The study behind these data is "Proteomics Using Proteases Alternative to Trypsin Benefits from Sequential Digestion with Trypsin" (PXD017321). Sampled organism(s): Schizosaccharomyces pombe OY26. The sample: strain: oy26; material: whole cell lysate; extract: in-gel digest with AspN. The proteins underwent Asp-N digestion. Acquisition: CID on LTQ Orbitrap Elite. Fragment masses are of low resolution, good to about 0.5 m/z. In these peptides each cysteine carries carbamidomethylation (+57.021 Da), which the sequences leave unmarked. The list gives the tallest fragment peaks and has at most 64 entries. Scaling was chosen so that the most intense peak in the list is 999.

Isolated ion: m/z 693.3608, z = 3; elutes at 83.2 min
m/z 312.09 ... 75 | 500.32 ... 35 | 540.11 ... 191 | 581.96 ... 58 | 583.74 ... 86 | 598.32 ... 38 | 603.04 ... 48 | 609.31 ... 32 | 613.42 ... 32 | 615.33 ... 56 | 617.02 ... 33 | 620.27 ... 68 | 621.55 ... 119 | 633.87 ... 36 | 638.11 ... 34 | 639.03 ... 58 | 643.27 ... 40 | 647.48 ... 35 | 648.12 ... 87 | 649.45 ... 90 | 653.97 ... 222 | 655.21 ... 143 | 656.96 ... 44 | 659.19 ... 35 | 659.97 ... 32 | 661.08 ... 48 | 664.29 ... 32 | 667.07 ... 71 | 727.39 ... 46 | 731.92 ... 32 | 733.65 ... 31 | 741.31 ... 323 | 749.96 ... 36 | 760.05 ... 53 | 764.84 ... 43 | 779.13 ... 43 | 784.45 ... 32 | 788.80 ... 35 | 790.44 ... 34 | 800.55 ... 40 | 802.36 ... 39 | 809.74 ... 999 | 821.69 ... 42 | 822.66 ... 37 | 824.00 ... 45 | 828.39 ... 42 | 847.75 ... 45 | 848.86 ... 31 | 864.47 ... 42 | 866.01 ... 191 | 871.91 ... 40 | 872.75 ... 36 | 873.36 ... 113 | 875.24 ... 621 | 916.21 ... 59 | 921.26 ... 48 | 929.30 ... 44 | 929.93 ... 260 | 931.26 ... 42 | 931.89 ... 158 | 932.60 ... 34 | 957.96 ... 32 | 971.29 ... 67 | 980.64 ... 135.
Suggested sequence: DTLMHEFRTGSSRILITT
Conf.: 99%
Mass error: -1.0 ppm
Explained intensity: 58%
Bond coverage: 7 of 17
Species: Schizosaccharomyces pombe
Observed mass: 2077.061 Da
Order not fixed by the main ion series: D1-T2, F7-I16
Marked peaks: y14++ = 809.74, y15++ = 875.24, y13++ = 741.31, b16++ = 929.93, b17+++ = 653.97, y14+++ = 540.11, y15-H2O++ = 866.01, y16++ = 931.89, y16+++ = 621.55, b15++ or y8-NH3+ = 873.36, y15+++ = 583.74, b6+ = 727.39, b5+ = 598.32